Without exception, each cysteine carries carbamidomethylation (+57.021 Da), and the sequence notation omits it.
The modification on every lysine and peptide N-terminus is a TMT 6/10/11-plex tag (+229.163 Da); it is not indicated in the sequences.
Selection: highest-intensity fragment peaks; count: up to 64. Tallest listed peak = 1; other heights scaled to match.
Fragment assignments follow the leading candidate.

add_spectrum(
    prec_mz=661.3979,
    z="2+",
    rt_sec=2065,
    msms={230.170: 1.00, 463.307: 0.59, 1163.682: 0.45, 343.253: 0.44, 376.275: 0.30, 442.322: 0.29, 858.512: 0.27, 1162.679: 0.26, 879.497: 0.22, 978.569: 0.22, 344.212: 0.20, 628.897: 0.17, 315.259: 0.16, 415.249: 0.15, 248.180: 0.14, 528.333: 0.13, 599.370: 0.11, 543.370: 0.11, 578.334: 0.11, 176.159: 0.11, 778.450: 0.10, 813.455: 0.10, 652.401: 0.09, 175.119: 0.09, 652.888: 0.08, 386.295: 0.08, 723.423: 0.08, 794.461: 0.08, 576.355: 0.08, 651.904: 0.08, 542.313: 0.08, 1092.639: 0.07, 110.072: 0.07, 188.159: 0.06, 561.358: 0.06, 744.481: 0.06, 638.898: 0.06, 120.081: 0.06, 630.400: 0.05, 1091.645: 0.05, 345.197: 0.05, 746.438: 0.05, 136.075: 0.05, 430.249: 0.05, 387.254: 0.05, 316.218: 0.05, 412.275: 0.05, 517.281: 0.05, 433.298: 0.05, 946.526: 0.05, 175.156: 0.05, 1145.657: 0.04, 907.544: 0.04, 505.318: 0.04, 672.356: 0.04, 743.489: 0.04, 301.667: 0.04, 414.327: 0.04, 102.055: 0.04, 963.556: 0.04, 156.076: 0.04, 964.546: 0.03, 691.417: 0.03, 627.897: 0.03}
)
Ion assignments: tag ion = 230.170, y1+ = 376.275, b1+ = 344.212, b2+ = 415.249, b3+ = 528.333, b4+ = 599.370, precursor-NH3++ = 652.888, y4+ = 723.423, y5+ = 794.461, y3+ = 576.355, immonium F = 120.081, b5+ = 746.438, a2+ = 387.254, a1+ = 316.218, b7+ = 946.526, y6+ = 907.544, y2+ = 505.318, immonium E = 102.055
Proposed peptide: NALAFAEK
P(correct): 99%
Alternatives: none found
Modified residues: only the fixed ones
Elemental formula: C55[13C]8H102N12[15N]2O16
Monoisotopic mass: 1320.7807 Da
Mass error: +0.4 ppm
Backbone bonds with an ion: 7 of 7
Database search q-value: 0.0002
From protein: Glycosyltransferase family 4 protein (E8L03_13020, A0ABX6NGW3)
Residues the ladder does not order: none
Apparently also in the isolation window: LVTSLDSK (2+), giving b2+ = 442.322, y2+ = 463.307, b3+ = 543.370, y3+ = 578.334, b4+ = 630.400, y4+ = 691.417, b5+ = 743.489, y5+ = 778.450, b6+ = 858.512, y6+ = 879.497, y7+ = 978.569

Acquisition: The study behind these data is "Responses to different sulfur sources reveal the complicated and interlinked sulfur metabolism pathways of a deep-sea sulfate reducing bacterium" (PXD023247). The sample derives from Oceanidesulfovibrio marinus. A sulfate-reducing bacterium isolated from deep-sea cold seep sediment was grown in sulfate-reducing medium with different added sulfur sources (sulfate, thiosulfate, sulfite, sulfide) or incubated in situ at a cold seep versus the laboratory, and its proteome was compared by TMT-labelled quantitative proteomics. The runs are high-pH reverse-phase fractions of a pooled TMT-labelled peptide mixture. The sample: run type: fraction series; strain: CS1; material: cells. Proteins were subjected to digestion with trypsin. Instrument used: Q Exactive Plus. Fragmentation used: HCD.